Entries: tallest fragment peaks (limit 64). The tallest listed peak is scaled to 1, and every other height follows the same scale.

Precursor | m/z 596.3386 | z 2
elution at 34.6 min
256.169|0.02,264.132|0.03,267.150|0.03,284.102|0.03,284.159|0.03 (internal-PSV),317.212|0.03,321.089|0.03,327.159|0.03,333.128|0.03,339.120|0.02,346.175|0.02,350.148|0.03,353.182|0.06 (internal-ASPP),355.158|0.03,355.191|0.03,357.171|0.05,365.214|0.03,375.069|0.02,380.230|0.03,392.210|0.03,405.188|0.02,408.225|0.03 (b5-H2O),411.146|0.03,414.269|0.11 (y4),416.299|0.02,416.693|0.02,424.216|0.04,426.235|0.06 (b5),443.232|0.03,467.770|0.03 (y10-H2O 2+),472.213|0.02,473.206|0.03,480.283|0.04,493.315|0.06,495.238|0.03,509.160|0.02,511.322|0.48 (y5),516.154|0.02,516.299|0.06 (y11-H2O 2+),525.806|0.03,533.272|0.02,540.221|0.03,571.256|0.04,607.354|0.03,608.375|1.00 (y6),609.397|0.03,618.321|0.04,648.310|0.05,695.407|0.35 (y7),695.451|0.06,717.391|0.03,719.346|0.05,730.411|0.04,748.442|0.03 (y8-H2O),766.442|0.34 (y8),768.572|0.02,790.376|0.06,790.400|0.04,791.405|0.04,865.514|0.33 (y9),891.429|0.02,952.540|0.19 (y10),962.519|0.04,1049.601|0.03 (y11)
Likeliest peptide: AAPSVASPPPGLK
Estimated confidence: 99%
Mods: none
Monoisotopic mass: 1190.6659 Da
Precursor error: -2.7 ppm
Share of listed intensity explained: 67%
Backbone bonds with an ion: 8 of 12
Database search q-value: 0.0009
From protein: Complement component C7 (c7b, A0A8D0AH51)
Precursor neutral mass: 1190.663 Da

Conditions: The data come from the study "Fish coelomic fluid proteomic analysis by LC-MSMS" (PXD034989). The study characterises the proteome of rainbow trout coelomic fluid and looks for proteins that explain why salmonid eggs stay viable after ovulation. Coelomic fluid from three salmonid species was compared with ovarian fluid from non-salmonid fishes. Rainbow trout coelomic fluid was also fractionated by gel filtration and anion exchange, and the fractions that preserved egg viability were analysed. Enzyme: trypsin. MS used: timsTOF Pro.